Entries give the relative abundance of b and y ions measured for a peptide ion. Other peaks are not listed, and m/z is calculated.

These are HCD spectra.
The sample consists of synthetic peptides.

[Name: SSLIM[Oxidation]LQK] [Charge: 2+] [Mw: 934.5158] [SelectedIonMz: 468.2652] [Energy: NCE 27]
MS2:
147.113 [3157] = y1, 175.071 [6157] = b2, 268.149 [36] = y4^2, 275.171 [1360] = y2, 288.155 [2440] = b3, 324.691 [1067] = y5^2,
381.233 [5332] = y6^2, 388.255 [2316] = y3, 401.239 [563] = b4, 424.749 [789] = y7^2, 535.291 [7236] = y4, 548.275 [450] = b5,
648.375 [10000] = y5, 661.359 [245] = b6, 761.459 [5649] = y6, 789.417 [105] = b7, 848.491 [829] = y7

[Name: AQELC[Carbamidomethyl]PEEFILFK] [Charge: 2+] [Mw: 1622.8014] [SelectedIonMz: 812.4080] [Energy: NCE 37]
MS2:
147.113 [1196] = y1, 200.103 [10000] = b2, 294.181 [2369] = y2, 329.146 [6694] = b3, 407.265 [1996] = y3, 442.230 [750] = b4,
511.781 [336] = y8^2, 520.349 [1223] = y4, 591.797 [121] = y9^2, 602.260 [112] = b5, 667.418 [787] = y5, 796.460 [529] = y6,
925.503 [216] = y7, 957.398 [19] = b8, 1022.556 [1964] = y8, 1104.467 [22] = b9, 1182.586 [601] = y9, 1295.670 [207] = y10,
1424.713 [127] = y11

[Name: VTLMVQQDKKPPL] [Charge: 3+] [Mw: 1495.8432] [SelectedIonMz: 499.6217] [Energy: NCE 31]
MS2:
132.102 [1696] = y1, 201.123 [3435] = b2, 229.155 [2830] = y2, 314.207 [181] = b3, 326.207 [8223] = y3, 413.245 [114] = y7^2,
445.248 [358] = b4, 454.302 [739] = y4, 477.274 [1343] = y8^2, 526.809 [4065] = y9^2, 544.316 [131] = b5, 582.397 [682] = y5,
592.329 [6562] = y10^2, 648.871 [10000] = y11^2, 683.382 [218] = b12^2, 697.424 [757] = y6, 699.395 [5649] = y12^2, 825.483 [728] = y7,
953.541 [632] = y8, 1052.610 [427] = y9, 1183.650 [116] = y10

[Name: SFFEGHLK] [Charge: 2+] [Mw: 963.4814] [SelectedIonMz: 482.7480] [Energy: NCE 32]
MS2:
147.113 [2722] = y1, 235.108 [2942] = b2, 260.197 [1063] = y2, 365.698 [1175] = y6^2, 397.256 [672] = y3, 439.232 [627] = y7^2,
454.277 [2451] = y4, 583.320 [3140] = y5, 730.388 [10000] = y6, 877.457 [537] = y7

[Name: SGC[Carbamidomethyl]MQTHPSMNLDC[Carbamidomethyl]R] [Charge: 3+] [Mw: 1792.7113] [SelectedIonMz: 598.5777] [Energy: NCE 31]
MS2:
145.061 [2134] = b2, 175.119 [696] = y1, 305.091 [3440] = b3, 335.150 [5952] = y2, 436.132 [234] = b4, 450.177 [672] = y3,
450.179 [672] = b8^2, 496.718 [2164] = y8^2, 563.261 [635] = y4, 565.247 [1650] = y9^2, 615.771 [1456] = y10^2, 677.304 [1139] = y5,
679.801 [2303] = y11^2, 745.321 [8491] = y12^2, 808.344 [851] = y6, 825.336 [3291] = y13^2, 853.847 [2314] = y14^2, 895.376 [1164] = y7,
992.429 [10000] = y8, 1129.488 [707] = y9, 1230.535 [277] = y10

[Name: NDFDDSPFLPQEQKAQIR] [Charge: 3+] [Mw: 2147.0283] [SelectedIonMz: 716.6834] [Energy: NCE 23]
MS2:
175.119 [111] = y1, 230.077 [4832] = b2, 377.146 [2769] = b3, 487.299 [111] = y4, 492.173 [1233] = b4, 500.780 [65] = y8^2,
549.307 [5122] = y9^2, 605.849 [884] = y10^2, 607.199 [740] = b5, 679.383 [615] = y11^2, 694.231 [1206] = b6, 727.909 [10000] = y12^2,
771.425 [4192] = y13^2, 828.939 [4163] = y14^2, 886.452 [9395] = y15^2, 938.353 [261] = b8, 959.987 [8516] = y16^2, 1017.500 [460] = y17^2,
1051.437 [277] = b9, 1097.606 [1127] = y9

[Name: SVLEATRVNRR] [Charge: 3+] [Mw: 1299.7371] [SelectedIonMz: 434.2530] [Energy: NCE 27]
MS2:
175.119 [718] = y1, 187.108 [1276] = b2, 272.669 [12] = y4^2, 300.192 [156] = b3, 331.220 [33] = y2, 350.720 [33] = y5^2,
401.244 [172] = y6^2, 428.748 [61] = b8^2, 429.234 [102] = b4, 436.762 [1284] = y7^2, 445.263 [14] = y3, 501.284 [3032] = y8^2,
544.331 [30] = y4, 557.826 [10000] = y9^2, 563.820 [73] = b10^2, 607.360 [250] = y10^2

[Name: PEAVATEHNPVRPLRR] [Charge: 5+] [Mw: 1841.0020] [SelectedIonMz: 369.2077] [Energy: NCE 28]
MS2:
175.119 [4143] = y1, 227.103 [4421] = b2, 271.182 [461] = y4^2, 298.140 [8325] = b3, 298.531 [1237] = y7^3, 336.546 [814] = y8^3,
349.233 [414] = y5^2, 382.232 [10000] = y9^3, 397.208 [6270] = b4, 425.246 [2443] = y10^3, 447.293 [8325] = y7^2, 458.929 [8003] = y11^3,
468.245 [2025] = b5, 482.608 [8516] = y12^3, 504.315 [8071] = y8^2, 515.630 [912] = y13^3, 539.310 [298] = y14^3, 541.357 [930] = y4,
572.844 [4670] = y9^2, 637.365 [2231] = y10^2, 687.889 [1180] = y11^2, 723.408 [789] = y12^2